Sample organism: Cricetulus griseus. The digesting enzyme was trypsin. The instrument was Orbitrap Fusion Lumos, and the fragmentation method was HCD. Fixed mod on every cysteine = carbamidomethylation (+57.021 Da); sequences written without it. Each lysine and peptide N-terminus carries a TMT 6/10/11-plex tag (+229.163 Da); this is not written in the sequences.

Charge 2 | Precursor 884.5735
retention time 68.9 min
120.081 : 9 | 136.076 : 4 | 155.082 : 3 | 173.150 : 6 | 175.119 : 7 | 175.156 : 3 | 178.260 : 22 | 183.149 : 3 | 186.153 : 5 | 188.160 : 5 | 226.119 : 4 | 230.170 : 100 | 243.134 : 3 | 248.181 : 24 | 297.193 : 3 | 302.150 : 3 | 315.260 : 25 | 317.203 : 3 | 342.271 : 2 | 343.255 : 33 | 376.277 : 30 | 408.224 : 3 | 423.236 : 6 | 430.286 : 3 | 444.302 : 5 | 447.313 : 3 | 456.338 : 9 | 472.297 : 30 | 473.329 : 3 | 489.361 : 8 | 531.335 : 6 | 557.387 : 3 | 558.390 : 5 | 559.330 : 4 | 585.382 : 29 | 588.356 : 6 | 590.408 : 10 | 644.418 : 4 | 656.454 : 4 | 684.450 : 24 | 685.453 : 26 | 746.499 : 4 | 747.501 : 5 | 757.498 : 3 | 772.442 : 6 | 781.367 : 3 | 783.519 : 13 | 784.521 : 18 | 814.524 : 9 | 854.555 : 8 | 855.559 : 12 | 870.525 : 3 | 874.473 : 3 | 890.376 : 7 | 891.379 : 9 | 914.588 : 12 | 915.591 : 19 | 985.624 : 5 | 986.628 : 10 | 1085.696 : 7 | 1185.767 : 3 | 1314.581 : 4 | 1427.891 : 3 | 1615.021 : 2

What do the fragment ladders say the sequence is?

Precursor (2+) at m/z 884.5735: neutral mass 1767.132 Da.

y series read C-terminus first; origin at water plus a proton (19.018):
y1 376.277: +357.259 = K(+229.16)
y2 489.361: +113.084 = L/I
y3 590.408: +101.047 = T
y? 746.499: +156.091 = a gap, perhaps R, or G + V
y? 914.588: +168.089 = a gap, perhaps A + P
y? 985.624: +71.036 = A
Spacing between the final y ion and MH+: 782.52 = a gap (residues unknown)

The b series is read from the N-terminus and starts from a proton (1.007):
b1 343.255: +342.248 = L/I with the terminal +229.16
b2 472.297: +129.042 = E
b3 585.382: +113.085 = L/I
b4 684.450: +99.068 = V
b5 783.519: +99.069 = V
b6 854.555: +71.036 = A

Reading, N- to C-terminus: LELVVA[168.089][156.091]TLK (unresolved stretches are given as masses). L = Leu or Ile.

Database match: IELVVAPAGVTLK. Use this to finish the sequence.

Gap 168.089 -> PA (168.090)
Gap 156.091 -> GV (156.090)
Whole peptide: calculated 1767.128 Da, measured 1767.132.

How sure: 0.99
What each peak is: 376.277 -> y1, 489.361 -> y2, 590.408 -> y3, 746.499 -> y5, 914.588 -> y7, 985.624 -> y8, 343.255 -> b1, 472.297 -> b2, 585.382 -> b3, 684.450 -> b4, 783.519 -> b5, 854.555 -> b6, 315.260 -> a1, 444.302 -> a2, 557.387 -> a3, 656.454 -> a4, 226.119 -> int. PAG, 230.170 -> cleaved tag